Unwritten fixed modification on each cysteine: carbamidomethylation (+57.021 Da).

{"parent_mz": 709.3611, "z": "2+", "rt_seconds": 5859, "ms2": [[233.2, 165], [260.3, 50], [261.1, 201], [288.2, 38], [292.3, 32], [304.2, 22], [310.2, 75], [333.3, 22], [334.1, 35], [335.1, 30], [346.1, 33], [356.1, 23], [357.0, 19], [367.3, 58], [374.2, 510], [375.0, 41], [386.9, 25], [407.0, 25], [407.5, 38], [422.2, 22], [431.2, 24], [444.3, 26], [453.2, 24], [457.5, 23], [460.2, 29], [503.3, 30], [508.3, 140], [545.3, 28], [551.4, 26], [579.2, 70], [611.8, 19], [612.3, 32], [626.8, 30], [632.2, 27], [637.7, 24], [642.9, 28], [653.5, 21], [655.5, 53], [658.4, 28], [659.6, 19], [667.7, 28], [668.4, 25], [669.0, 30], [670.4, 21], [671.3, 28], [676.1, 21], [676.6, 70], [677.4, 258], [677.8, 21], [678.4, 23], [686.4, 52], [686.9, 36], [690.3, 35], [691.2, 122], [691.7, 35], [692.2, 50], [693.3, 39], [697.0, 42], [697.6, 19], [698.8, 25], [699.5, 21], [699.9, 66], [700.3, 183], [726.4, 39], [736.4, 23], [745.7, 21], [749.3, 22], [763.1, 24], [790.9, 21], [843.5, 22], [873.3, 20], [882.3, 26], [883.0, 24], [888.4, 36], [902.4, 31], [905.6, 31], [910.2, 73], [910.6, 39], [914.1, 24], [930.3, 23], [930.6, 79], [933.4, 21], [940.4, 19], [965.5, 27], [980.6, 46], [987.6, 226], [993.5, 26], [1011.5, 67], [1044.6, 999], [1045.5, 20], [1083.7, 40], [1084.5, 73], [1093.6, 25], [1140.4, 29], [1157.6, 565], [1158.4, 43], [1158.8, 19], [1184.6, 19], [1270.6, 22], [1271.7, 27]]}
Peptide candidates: {"M(+15.99)IIGGGM(+15.99)AFTFLK": 0.99}
Modified residues: oxidation on M1 and oxidation on M7 | Elemental formula: C65H104N14O17S2 | Matched intensity: 55% | Cleavages seen: 11 of 12 | From protein: Phosphoglycerate kinase (AB1Y20_015805, A0AB34K1V0) | Residues: 236-248 | Taxon: Prymnesium parvum | Measured neutral mass: 1416.708 Da | Stretches of unproven order: M1-I2
Peaks accounted for:
260.3: y_2+
508.3: y_4+
655.5: y_5+
726.4: y_6+
930.6: y_8+
987.6: y_9+
1044.6: y_10+
1157.6: y_11+
261.1: b_2+
374.2: b_3+
431.2: b_4+
545.3: b_6+
910.6: b_9+
1011.5: b_10+
1271.7: b_12+
993.5: b_10-H2O+
233.2: a_2+
700.3: precursor-H2O++
1045.5: y_10+ isotope

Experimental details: Sample from Prymnesium parvum. Digestion: trypsin. Fragmentation by CID; spectra measured on Orbitrap Fusion. Fragment m/z values are accurate only to about 0.5.